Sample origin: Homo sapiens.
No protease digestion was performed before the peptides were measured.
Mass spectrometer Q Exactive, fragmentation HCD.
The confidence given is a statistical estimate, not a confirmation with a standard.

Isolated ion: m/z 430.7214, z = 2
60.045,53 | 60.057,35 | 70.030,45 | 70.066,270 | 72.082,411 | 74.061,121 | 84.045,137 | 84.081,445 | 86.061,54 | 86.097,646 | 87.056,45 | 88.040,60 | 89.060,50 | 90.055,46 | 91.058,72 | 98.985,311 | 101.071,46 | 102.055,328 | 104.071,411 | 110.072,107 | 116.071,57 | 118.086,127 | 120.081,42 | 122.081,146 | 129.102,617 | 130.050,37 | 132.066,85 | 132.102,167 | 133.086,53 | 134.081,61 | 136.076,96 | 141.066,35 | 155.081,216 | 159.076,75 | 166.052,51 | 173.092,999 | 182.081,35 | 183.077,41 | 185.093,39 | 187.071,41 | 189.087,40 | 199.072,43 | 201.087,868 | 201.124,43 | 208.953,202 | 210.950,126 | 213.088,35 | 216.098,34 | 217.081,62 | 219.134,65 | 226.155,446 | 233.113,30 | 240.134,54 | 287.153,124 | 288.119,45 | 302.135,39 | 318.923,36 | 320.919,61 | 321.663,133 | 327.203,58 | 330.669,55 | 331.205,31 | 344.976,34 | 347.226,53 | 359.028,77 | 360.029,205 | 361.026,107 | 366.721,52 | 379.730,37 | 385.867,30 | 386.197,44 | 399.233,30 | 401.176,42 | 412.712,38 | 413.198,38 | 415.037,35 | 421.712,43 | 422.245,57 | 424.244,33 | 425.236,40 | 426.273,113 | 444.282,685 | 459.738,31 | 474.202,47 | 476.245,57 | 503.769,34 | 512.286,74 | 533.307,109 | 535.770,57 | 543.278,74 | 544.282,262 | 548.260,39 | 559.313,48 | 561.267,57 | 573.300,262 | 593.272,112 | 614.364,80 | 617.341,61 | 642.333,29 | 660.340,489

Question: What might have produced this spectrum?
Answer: AETDPKTV (0.95)

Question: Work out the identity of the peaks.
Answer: y_1 = 118.086, y_2 = 219.134, y_3 = 347.226, y_4 = 444.282, y_5 = 559.313, b_2 = 201.087, b_3 = 302.135, b_6++ = 321.663, y_2-H2O = 201.124, y_4-H2O = 426.273, y_7-H2O++ = 386.197, b_2-H2O = 183.077, a_2 = 173.092, parent-H2O++ = 421.712, internal PKT = 327.203, Imm-P = 70.066, Imm-V = 72.082, Imm-T = 74.061, Imm-E-H2O = 84.045, Imm-K-NH3 = 84.081, Imm-D = 88.040, Imm-E = 102.055

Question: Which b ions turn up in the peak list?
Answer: b2, b3 and b6.

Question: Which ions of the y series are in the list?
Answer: y1, y2, y3, y4 and y5.